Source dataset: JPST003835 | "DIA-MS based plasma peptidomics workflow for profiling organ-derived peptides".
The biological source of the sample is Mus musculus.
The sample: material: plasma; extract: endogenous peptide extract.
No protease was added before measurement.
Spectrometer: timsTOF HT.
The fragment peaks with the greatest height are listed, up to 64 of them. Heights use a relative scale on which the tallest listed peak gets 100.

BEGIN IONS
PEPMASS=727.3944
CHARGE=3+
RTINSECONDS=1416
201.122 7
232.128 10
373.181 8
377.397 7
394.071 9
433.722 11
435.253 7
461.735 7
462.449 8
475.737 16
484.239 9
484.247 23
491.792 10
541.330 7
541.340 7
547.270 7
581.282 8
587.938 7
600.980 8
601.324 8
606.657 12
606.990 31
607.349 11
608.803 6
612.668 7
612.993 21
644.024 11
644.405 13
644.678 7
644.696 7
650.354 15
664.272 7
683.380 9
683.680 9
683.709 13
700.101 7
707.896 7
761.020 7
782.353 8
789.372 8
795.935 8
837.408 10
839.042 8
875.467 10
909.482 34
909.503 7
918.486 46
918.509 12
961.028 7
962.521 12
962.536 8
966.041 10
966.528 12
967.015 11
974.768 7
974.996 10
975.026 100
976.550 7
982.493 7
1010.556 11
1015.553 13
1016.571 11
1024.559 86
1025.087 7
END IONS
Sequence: EKTHEQLTPLVRSAGTSLVN, probability 90%
Molecular formula: C93H158N28O32; Precursor mass error: +0.8 ppm; Explained intensity: 44%; Backbone bonds with an ion: 6 of 19; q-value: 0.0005; Protein's organism: Mus musculus; Order not fixed by the main ion series: E1-L7, P9-A14, G15-S17
Assignments: int(SL) (201.12), y2 (232.13), b7^2 (433.72), b8-NH3^2 (475.74), b8^2 (484.25), y12^2 (607.35), b12-H2O^2 (707.90), b14^2 (795.94), b17-H2O^2 (909.48), b17^2 (918.49), b18^2 (975.03), b19-H2O^2 (1015.55), b19^2 (1024.56)